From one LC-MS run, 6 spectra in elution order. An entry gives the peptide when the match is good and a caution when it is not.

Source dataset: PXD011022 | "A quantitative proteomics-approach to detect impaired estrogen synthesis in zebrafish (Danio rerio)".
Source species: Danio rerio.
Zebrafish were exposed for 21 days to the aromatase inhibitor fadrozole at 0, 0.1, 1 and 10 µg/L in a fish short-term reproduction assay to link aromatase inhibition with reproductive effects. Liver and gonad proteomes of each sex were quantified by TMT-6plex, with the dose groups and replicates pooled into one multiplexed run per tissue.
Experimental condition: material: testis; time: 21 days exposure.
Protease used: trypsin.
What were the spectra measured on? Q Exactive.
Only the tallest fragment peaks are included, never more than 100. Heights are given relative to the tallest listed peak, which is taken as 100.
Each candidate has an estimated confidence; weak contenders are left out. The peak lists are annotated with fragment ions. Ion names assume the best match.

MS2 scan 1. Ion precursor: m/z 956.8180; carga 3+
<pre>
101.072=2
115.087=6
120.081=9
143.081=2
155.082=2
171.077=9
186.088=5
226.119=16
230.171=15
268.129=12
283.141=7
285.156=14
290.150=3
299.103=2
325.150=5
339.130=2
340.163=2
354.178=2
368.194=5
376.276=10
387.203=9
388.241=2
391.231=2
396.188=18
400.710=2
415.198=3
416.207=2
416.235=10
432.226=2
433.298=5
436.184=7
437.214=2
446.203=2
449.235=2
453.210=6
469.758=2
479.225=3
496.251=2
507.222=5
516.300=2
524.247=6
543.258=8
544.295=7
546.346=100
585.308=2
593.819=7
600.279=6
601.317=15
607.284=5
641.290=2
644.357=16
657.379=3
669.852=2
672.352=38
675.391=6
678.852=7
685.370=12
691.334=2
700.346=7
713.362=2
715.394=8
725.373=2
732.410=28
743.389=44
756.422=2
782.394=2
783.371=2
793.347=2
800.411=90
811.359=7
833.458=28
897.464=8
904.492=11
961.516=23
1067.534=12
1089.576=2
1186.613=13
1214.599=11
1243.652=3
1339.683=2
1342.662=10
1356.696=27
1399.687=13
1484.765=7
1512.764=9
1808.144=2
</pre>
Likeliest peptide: unassigned

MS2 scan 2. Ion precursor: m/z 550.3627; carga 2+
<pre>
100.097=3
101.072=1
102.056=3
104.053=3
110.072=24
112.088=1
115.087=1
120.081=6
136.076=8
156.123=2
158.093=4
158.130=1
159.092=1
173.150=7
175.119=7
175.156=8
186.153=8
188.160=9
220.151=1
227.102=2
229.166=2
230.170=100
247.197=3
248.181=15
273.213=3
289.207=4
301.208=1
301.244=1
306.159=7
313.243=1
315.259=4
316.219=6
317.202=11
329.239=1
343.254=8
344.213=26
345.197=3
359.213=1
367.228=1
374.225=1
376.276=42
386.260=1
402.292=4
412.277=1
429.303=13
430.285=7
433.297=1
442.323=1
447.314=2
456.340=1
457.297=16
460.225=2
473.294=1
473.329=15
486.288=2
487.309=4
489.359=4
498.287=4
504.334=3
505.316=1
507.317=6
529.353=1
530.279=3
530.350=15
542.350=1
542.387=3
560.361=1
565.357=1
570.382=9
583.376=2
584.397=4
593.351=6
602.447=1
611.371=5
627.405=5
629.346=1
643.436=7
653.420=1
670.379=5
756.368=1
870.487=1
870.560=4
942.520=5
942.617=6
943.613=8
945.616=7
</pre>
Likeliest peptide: none found

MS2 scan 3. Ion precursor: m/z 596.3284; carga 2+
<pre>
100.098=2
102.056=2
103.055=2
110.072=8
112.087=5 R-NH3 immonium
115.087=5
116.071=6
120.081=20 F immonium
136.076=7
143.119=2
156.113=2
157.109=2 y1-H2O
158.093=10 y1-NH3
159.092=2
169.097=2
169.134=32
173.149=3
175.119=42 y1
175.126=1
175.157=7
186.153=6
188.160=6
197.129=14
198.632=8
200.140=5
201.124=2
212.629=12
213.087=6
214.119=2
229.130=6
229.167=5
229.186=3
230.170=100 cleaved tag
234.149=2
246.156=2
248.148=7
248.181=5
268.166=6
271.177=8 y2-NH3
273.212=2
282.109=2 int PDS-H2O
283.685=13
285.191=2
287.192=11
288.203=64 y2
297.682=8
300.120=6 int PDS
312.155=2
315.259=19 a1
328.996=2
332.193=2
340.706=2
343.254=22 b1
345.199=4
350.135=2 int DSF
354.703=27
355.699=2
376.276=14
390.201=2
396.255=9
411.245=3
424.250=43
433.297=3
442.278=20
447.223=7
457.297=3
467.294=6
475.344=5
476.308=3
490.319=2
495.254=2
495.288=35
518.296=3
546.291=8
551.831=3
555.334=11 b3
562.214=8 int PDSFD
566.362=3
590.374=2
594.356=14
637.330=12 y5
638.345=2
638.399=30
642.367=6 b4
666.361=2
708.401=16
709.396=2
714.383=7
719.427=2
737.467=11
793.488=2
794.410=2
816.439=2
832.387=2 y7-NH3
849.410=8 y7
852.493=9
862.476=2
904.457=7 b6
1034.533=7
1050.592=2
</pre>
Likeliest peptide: [+229.1629]-LPDSFDLR (0.60)

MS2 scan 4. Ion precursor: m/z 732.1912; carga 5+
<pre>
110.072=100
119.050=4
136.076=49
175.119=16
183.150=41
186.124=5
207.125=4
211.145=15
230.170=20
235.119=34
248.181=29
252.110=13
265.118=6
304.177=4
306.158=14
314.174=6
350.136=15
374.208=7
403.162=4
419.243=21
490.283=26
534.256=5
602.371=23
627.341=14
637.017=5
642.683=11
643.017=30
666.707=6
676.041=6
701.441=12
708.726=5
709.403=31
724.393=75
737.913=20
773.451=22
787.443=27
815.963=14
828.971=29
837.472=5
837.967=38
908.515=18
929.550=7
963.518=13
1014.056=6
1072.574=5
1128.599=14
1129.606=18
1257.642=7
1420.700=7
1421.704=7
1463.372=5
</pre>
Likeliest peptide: none found

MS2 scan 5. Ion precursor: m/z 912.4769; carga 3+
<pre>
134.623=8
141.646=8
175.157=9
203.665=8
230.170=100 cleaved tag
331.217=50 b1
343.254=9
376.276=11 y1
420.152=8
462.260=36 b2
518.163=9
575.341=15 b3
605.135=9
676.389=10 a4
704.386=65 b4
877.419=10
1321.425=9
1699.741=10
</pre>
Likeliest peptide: [+229.1629]-TMLEPYVQEYK[+229.1629]DQM[+15.9949]EK[+229.1629] (0.90)
Modifications: a TMT 6/10/11-plex tag on the N-terminus, a TMT 6/10/11-plex tag on K11, oxidation on M14 and a TMT 6/10/11-plex tag on K16
Bond coverage: 5 of 15
Protein's organism: Danio rerio

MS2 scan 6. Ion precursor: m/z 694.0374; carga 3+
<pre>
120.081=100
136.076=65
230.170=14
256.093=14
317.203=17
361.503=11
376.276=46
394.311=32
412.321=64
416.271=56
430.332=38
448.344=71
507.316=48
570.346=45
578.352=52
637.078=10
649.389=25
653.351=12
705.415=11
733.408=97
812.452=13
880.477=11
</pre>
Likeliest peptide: unknown
A peptide near this m/z would explain some peaks: [+229.1629]-SVPGYFADSLYAAMK[+229.1629], 3+, precursor 693.37. Ions: 376.276: y1, 416.271: b2, 507.316: y2, 570.346: b4, 578.352: y3, 649.389: y4, 733.408: b5, 812.452: y5, 880.477: b6